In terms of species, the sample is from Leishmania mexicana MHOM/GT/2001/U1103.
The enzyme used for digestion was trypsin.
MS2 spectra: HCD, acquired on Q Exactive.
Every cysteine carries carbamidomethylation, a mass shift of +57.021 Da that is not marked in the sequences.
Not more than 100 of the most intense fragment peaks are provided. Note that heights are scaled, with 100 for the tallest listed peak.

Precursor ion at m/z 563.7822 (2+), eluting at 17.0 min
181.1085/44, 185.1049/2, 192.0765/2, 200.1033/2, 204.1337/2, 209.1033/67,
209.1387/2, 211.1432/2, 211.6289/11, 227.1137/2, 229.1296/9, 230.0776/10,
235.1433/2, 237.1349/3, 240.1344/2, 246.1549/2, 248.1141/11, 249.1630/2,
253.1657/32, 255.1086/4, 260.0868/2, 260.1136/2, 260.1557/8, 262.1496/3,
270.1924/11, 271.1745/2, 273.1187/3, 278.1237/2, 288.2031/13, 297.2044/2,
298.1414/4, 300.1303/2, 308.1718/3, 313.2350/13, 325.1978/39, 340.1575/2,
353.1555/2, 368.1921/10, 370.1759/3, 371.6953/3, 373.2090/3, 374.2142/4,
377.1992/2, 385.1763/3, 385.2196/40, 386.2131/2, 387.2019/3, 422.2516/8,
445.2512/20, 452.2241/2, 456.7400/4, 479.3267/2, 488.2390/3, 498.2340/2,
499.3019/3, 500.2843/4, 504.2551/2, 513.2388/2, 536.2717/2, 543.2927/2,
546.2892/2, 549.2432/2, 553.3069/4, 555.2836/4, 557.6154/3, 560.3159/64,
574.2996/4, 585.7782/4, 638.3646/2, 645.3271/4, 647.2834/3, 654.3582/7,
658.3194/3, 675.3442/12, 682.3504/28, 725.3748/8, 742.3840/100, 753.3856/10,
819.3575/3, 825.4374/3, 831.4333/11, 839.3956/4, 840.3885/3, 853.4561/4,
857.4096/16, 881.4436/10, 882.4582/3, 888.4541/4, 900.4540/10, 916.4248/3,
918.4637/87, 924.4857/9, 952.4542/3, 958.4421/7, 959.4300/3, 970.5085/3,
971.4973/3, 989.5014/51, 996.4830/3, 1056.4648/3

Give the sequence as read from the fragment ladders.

The precursor at m/z 563.7822 with charge 2+ has a neutral mass of 1125.550 Da.

The y-ion series, read from the C-terminus, with a start of 19.018 (water plus a proton):
y2 288.2031: +269.1853 = a gap (could be L/I + R, in either order)
y? 560.3159: +272.1128 = a stretch of undetermined residues
y? 675.3442: +115.0283 = D
y? 831.4333: +156.0891 = a gap (could be R, or G + V, in either order)
y? 918.4637: +87.0304 = S
y? 989.5014: +71.0377 = A
From: last y ion; to: whole peptide (MH+); difference: 137.06 = H

With a proton (1.007) as the starting point, the b ladder from the N-terminus reads:
b2 209.1033: +208.0960 = a gap (could be A + H, in either order)
b4 353.1555: +144.0522 = a gap (could be G + S, in either order)
b5 452.2241: +99.0686 = V
b? 952.4542: +500.2301 = a stretch of undetermined residues
MH+ less water exceeds the last b ion by 156.09, corresponding to R

Given the precursor mass, the b ion at 353.1555 and the y ion at 831.4333 break bonds that are 57.02 apart: G
Given the precursor mass, the b ion at 952.4542 and the y ion at 288.2031 break bonds that are 113.09 apart: L/I

That gives HASGVD[272.1128 Da]LR; these steps do not settle the rest. Mass does not tell L from I, so L stands for either.

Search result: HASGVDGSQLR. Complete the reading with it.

- GSQ: calculated 272.112, observed 272.1128
Whole peptide: calculated 1125.553 Da, measured 1125.550.

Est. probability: 99%
Peak assignments:
y2: 288.2031
y5: 560.3159
y6: 675.3442
y8: 831.4333
y9: 918.4637
y10: 989.5014
b2: 209.1033
b4: 353.1555
b5: 452.2241
b10: 952.4542
y2-NH3: 271.1745
y5-NH3: 543.2927
y6-NH3: 658.3194
y9-H2O: 900.4540
y10-H2O: 971.4973
b3-H2O: 278.1237
b6-H2O: 549.2432
a2: 181.1085
int(GSQ-H2O): 255.1086
int(DGS): 260.0868
int(GSQ): 273.1187
Probable second peptide in the scan: LRDPAEAQAR [z=2] - y2 246.1549, b2 270.1924, y3 374.2142, b3 385.2196, y4 445.2512, b5 553.3069, y6 645.3271, b6 682.3504, y7 742.3840, b7 753.3856, y8 857.4096, b8 881.4436